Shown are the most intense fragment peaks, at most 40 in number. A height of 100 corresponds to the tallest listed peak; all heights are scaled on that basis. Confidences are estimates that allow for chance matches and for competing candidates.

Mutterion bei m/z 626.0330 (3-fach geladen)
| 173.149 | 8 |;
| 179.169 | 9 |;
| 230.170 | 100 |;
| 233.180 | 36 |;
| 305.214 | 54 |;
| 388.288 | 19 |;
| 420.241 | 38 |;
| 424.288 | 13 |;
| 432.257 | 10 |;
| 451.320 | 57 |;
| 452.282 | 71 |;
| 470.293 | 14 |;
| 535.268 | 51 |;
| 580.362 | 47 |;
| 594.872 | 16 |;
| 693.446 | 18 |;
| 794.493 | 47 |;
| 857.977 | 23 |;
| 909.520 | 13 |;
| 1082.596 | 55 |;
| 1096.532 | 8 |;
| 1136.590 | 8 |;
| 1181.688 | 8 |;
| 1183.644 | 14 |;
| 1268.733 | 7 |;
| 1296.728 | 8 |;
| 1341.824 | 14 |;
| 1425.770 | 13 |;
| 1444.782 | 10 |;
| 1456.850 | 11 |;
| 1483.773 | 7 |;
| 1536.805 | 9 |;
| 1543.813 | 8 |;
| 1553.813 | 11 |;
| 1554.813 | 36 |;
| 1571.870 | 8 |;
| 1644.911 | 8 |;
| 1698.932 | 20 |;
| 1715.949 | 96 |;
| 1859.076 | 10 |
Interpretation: (+304.21)-DDK(+304.21)DTIEK(+304.21) - high, 99%
Precursor mass error: +0.0 ppm | Bond coverage: 7 of 7 | Precursor neutral mass: 1875.077 Da | Stretches of unproven order: none
Interpreted peaks: 451.320 (y1) | 580.362 (y2) | 693.446 (y3) | 794.493 (y4) | 909.520 (y5) | 1341.824 (y6) | 1456.850 (y7) | 420.241 (b1) | 535.268 (b2) | 1082.596 (b4) | 1183.644 (b5) | 1296.728 (b6) | 1425.770 (b7) | 1268.733 (a6) | 305.214 (intact tag)

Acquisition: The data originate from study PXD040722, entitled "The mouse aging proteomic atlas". Derived from Mus musculus. Recorded for this sample: strain: C57BL/6J; genotype: wild type; mixed in run: ages 6, 15, 24 and 30 months. Proteins were subjected to digestion with trypsin. Measured on Orbitrap Fusion Lumos.